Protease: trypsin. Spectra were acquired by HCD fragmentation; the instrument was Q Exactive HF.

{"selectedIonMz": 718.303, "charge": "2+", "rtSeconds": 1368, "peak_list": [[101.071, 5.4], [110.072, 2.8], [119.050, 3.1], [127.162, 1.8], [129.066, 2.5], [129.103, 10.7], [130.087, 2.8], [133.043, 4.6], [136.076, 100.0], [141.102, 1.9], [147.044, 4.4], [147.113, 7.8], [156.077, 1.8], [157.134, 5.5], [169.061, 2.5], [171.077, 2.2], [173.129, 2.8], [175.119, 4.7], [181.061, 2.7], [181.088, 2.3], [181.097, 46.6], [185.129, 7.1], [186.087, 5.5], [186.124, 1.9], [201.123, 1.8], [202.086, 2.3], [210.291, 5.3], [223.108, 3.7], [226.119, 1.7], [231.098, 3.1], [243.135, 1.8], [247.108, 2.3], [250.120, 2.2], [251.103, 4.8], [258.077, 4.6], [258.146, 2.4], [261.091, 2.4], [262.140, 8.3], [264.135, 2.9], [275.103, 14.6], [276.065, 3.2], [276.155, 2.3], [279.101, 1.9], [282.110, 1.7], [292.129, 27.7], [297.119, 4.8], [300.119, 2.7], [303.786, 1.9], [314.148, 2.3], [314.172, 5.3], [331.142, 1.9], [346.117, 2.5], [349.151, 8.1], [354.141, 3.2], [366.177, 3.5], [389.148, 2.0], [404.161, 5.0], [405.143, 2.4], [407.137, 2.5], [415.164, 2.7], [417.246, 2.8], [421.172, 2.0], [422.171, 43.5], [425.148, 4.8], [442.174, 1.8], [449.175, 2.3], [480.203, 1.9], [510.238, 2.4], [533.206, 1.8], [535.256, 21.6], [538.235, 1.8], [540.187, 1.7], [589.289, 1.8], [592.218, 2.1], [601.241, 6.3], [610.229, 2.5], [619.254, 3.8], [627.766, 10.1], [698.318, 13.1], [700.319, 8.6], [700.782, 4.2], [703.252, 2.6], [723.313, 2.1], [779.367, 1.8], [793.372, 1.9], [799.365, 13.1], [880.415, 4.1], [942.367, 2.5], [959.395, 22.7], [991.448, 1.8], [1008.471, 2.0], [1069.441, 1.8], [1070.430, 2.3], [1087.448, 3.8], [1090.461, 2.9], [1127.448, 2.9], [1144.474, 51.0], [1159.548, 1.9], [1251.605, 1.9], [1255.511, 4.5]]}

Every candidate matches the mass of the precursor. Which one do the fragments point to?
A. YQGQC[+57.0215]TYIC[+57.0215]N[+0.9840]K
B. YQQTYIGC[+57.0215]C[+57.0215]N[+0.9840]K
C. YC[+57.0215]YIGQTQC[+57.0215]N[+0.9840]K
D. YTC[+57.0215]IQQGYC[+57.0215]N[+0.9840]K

A

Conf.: near certain
Peak assignments:
imm(Y) 136.076
y9 1144.474
y3 422.171
b2 292.129
y7 959.395
y4 535.256
b2-NH3 275.103
y5 698.318
y6 799.365
y1-H2O 129.103
y10-H2O²⁺ 627.766
y2 262.140
b3 349.151
y1 147.113
internal QG 186.087
imm(Q) 101.071
y3-H2O 404.161
internal C[+57.0215]TY 425.148
imm(C(cam)) 133.043
y10-NH3 1255.511
y8 1087.448
internal C[+57.0215]N[+0.9840] 276.065
y9-NH3 1127.448
a2 264.135
y1-NH3 130.087
y7-NH3 942.367
internal GQC[+57.0215] 346.117
internal C[+57.0215]TY-H2O 407.137
y3-NH3 405.143
internal QGQ 314.148
y8-NH3 1070.430
internal IC[+57.0215]N[+0.9840] 389.148
y7²⁺ 480.203
b3-H2O 331.142
y8-H2O 1069.441
internal C[+57.0215]TYI 538.235